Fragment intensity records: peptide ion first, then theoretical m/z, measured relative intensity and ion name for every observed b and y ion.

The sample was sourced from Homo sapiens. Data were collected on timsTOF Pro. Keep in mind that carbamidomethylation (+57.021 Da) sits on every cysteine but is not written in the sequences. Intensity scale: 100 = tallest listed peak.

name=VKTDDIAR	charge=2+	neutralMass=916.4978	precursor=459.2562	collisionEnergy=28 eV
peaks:
  moz:359.240 ab:44 ion:y3
  moz:474.267 ab:37 ion:y4
  moz:589.294 ab:48 ion:y5
  moz:672.356 ab:25 ion:b6
  moz:690.342 ab:100 ion:y6
  moz:818.437 ab:37 ion:y7

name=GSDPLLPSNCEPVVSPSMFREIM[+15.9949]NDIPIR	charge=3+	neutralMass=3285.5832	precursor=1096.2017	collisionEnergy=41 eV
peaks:
  moz:583.309 ab:51 ion:b6
  moz:1116.572 ab:100 ion:y9
  moz:1150.538 ab:91 ion:b21++
  moz:1280.598 ab:76 ion:b23++
  moz:1337.619 ab:61 ion:b24++
  moz:1465.699 ab:15 ion:b14
  moz:1465.732 ab:83 ion:y25++

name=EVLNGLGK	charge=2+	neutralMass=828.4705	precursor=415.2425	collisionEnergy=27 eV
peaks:
  moz:317.218 ab:41 ion:y3
  moz:374.240 ab:73 ion:y4
  moz:488.283 ab:92 ion:y5
  moz:601.367 ab:100 ion:y6
  moz:700.435 ab:41 ion:y7

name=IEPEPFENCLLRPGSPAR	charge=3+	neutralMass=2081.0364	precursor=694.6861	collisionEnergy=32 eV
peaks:
  moz:243.134 ab:51 ion:b2
  moz:483.796 ab:100 ion:y9++
  moz:563.811 ab:47 ion:y10++
  moz:584.315 ab:55 ion:y6
  moz:620.833 ab:7 ion:y11++
  moz:685.354 ab:70 ion:y12++
  moz:758.888 ab:91 ion:y13++
  moz:807.414 ab:94 ion:y14++
  moz:842.393 ab:28 ion:b7
  moz:871.936 ab:94 ion:y15++
  moz:920.462 ab:91 ion:y16++
  moz:954.470 ab:38 ion:b17++

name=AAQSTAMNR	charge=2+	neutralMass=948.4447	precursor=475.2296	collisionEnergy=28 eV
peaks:
  moz:420.202 ab:67 ion:y3
  moz:459.220 ab:92 ion:b5
  moz:592.287 ab:19 ion:y5
  moz:679.319 ab:100 ion:y6
  moz:775.340 ab:9 ion:b8
  moz:807.378 ab:84 ion:y7
  moz:878.415 ab:47 ion:y8

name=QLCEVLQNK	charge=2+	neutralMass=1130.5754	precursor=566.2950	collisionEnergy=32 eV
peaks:
  moz:389.214 ab:92 ion:y3
  moz:402.181 ab:26 ion:b3
  moz:502.298 ab:100 ion:y4
  moz:601.367 ab:27 ion:y5
  moz:630.292 ab:58 ion:b5
  moz:730.409 ab:44 ion:y6
  moz:743.376 ab:24 ion:b6
  moz:871.434 ab:56 ion:b7
  moz:890.440 ab:75 ion:y7
  moz:1003.524 ab:33 ion:y8

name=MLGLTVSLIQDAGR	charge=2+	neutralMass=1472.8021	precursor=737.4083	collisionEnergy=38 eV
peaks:
  moz:245.132 ab:42 ion:b2
  moz:302.153 ab:58 ion:b3
  moz:303.178 ab:40 ion:y3
  moz:415.237 ab:47 ion:b4
  moz:418.204 ab:84 ion:y4
  moz:516.285 ab:65 ion:b5
  moz:546.263 ab:34 ion:y5
  moz:615.353 ab:56 ion:b6
  moz:659.347 ab:76 ion:y6
  moz:702.385 ab:26 ion:b7
  moz:772.431 ab:32 ion:y7
  moz:859.463 ab:100 ion:y8
  moz:928.554 ab:26 ion:b9
  moz:958.532 ab:76 ion:y9
  moz:1059.579 ab:59 ion:y10
  moz:1172.663 ab:33 ion:y11
  moz:1229.685 ab:45 ion:y12
  moz:1342.769 ab:19 ion:y13

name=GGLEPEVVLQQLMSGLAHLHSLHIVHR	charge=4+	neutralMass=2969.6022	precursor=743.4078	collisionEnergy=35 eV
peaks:
  moz:228.134 ab:91 ion:b3
  moz:312.178 ab:63 ion:y2
  moz:357.177 ab:45 ion:b4
  moz:411.246 ab:72 ion:y3
  moz:524.330 ab:51 ion:y4
  moz:624.857 ab:66 ion:y10++
  moz:661.389 ab:68 ion:y5
  moz:682.341 ab:40 ion:b7
  moz:745.429 ab:51 ion:y13++
  moz:774.473 ab:23 ion:y6
  moz:781.409 ab:30 ion:b8
  moz:788.945 ab:64 ion:y14++
  moz:854.465 ab:47 ion:y15++
  moz:861.505 ab:57 ion:y7
  moz:894.493 ab:48 ion:b9
  moz:911.007 ab:100 ion:y16++
  moz:975.036 ab:46 ion:y17++
  moz:998.564 ab:46 ion:y8
  moz:1022.552 ab:72 ion:b10
  moz:1039.065 ab:48 ion:y18++
  moz:1095.607 ab:35 ion:y19++
  moz:1111.648 ab:59 ion:y9
  moz:1145.142 ab:56 ion:y20++
  moz:1150.610 ab:73 ion:b11
  moz:1194.676 ab:44 ion:y21++
  moz:1248.707 ab:41 ion:y10

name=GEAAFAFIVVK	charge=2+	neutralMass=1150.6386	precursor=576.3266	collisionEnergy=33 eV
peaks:
  moz:246.181 ab:77 ion:y2
  moz:258.108 ab:35 ion:b3
  moz:329.146 ab:100 ion:b4
  moz:345.250 ab:91 ion:y3
  moz:458.334 ab:80 ion:y4
  moz:476.214 ab:39 ion:b5
  moz:547.251 ab:14 ion:b6
  moz:605.402 ab:45 ion:y5
  moz:676.439 ab:70 ion:y6
  moz:694.320 ab:41 ion:b7
  moz:823.508 ab:76 ion:y7
  moz:894.545 ab:28 ion:y8
  moz:965.582 ab:64 ion:y9

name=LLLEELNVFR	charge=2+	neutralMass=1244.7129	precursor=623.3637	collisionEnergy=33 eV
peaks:
  moz:535.299 ab:90 ion:y4
  moz:648.383 ab:35 ion:y5
  moz:777.425 ab:100 ion:y6
  moz:906.468 ab:51 ion:y7
  moz:1019.552 ab:57 ion:y8
  moz:1132.636 ab:43 ion:y9